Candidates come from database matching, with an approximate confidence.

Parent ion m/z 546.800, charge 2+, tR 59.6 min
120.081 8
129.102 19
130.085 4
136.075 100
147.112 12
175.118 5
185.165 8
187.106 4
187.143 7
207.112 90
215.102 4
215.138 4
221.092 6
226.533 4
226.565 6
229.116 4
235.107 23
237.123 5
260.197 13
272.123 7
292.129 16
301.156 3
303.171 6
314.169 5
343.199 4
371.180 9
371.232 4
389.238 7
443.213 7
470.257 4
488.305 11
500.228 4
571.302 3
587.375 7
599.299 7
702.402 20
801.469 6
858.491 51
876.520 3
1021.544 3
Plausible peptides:
- AYGVDVVEIK [99%]
Molecular formula: C50H81N11O16; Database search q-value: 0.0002; From protein: Alanine--glyoxylate aminotransferase family protein (CBS1_01050, A0ABX5QQ07); Taxon: Fervidobacterium changbaicum; Order not fixed by the main ion series: A1-Y2
Fragment ions: 136.08 -> imm. Y, 207.11 -> a2, 858.49 -> y8, 235.11 -> b2, 702.40 -> y6, 129.10 -> y1-H2O, 292.13 -> b3, 260.20 -> y2, 147.11 -> y1, 488.31 -> y4, 443.21 -> internal DVVE, 587.38 -> y5, 389.24 -> y3, 272.12 -> internal GVD, 801.47 -> y7, 221.09 -> internal YG, 314.17 -> internal VDV, 229.12 -> internal VE, 215.10 -> internal VD, 187.11 -> internal VD-CO, 371.23 -> y3-H2O, 130.09 -> y1-NH3

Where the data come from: The sample was taken from Fervidobacterium changbaicum. Sample details: strain: CBS-1; genome: CP026721. Cleavage enzyme: trypsin. Measurements were performed with Orbitrap Exploris 480 as the instrument.